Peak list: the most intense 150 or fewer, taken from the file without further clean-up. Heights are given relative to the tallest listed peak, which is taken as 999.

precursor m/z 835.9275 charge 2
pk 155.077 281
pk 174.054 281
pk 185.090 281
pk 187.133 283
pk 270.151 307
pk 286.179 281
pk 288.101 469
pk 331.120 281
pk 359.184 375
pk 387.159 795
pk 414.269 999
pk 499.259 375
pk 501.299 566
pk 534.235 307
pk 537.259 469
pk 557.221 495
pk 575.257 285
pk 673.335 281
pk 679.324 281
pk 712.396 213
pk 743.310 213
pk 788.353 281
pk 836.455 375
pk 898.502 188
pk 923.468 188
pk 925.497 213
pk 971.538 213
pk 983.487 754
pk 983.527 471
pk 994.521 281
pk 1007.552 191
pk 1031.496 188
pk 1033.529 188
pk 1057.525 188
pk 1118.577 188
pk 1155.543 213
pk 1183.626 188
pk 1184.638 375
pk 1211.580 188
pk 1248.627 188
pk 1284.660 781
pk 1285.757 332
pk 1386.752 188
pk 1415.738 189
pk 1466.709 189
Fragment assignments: {"414.27": "y4", "501.30": "y5 +S", "983.53": "y9", "1183.63": "y11 +SL", "1284.66": "y12 +T", "174.05": "b1 +[Acetyl]-M", "288.10": "b2 +N", "575.26": "b5 +VTS"}
Proposed peptide: [Acetyl]-MNVTSLFSFTSPAVK (confidence 0.90)
Modified residues: acetylation on the N-terminus; Chemical formula: C76H119N17O23S; Share of listed intensity explained: 27%; Source protein: Mothers against decapentaplegic homolog 1 (SMAD1, Q15797); Protein positions: 1-15; Organism: Homo sapiens; Measured neutral mass: 1669.840 Da

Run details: Species: Homo sapiens. Sample conditions: material: induced pluripotent stem cells; strain: 32R1-P32. Digestion of the proteins employed trypsin. Source instrument: TripleTOF 5600.